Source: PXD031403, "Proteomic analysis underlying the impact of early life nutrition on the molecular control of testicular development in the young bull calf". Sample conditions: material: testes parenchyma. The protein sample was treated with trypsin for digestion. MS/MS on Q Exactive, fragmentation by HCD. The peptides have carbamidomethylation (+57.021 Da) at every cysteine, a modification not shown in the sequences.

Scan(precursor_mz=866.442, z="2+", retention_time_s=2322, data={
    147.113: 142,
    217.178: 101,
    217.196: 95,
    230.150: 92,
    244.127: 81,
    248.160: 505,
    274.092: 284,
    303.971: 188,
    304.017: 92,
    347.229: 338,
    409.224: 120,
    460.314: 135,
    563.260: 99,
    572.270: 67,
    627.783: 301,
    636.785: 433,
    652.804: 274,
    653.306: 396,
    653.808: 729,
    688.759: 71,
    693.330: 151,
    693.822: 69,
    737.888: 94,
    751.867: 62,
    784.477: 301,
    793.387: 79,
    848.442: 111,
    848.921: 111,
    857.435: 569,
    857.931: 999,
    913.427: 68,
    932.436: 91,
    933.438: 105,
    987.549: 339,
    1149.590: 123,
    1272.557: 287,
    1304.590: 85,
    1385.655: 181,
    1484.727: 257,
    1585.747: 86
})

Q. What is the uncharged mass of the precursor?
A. It comes to 1730.869 Da, via (m/z − 1.00728) × 2.

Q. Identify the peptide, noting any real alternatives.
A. QERQELEETEIVTK
ID confidence: 99%

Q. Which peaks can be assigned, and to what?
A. 147.11 is y1, 230.15 is y2-H2O, 248.16 is y2, 347.23 is y3, 460.31 is y4, 563.26 is b9-H2O 2+, 572.27 is b9 2+, 627.78 is b10-H2O 2+, 636.79 is b10 2+, 653.31 is b5-H2O, 693.33 is b11 2+, 737.89 is y12 2+, 793.39 is b13 2+, 857.44 is prec-H2O 2+, 857.93 is prec-NH3 2+, 913.43 is b7, 1272.56 is b10, 1385.66 is b11, 1484.73 is b12, 1585.75 is b13

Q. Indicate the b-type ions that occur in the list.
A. b7, b9, b10, b11, b12 and b13.

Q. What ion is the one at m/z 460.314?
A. m/z 460.314 = y4; the last 4 residues (IVTK), charge 1+.

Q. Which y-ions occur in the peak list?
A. y1, y2, y3, y4 and y12.